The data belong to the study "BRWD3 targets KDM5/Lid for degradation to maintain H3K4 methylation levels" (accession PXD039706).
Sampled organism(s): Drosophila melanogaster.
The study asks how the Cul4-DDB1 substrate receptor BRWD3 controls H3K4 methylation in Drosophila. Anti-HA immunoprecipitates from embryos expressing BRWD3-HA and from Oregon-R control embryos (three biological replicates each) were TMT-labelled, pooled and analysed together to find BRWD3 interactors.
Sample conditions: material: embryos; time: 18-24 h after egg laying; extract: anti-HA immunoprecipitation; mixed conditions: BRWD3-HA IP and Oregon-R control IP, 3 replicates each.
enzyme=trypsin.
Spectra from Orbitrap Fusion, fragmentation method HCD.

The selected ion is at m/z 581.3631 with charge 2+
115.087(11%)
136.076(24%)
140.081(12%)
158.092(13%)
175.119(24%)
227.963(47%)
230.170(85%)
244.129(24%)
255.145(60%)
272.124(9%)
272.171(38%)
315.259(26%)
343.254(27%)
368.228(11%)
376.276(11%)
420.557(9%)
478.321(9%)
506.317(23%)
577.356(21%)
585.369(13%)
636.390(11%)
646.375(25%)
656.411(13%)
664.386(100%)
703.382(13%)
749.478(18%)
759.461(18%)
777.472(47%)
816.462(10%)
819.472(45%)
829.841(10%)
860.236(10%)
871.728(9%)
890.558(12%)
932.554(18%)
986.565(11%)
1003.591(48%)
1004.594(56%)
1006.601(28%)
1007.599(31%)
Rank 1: [TMT6plex]-LYASLLPR
Conf.: near certain
Modifications: a TMT 6/10/11-plex tag on the N-terminus; Formula: C52[13C]4H93N12[15N]O13; Precursor error: -0.3 ppm; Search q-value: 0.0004; Protein match: UDP-glucose:glycoprotein glucosyltransferase (Uggt, Q09332); Species: Drosophila melanogaster; Precursor neutral mass: 1160.712 Da
Assignments:
  136.076 immonium Y
  158.092 y1-17
  175.119 y1
  230.170 cleaved tag
  255.145 y2-17
  272.171 y2
  315.259 a1
  343.254 b1
  368.228 y3-17
  478.321 a2
  506.317 b2
  577.356 b3
  585.369 y5
  636.390 a4
  646.375 b4-18
  656.411 y6
  664.386 b4
  749.478 a5
  759.461 b5-18
  777.472 b5
  819.472 y7
  890.558 b6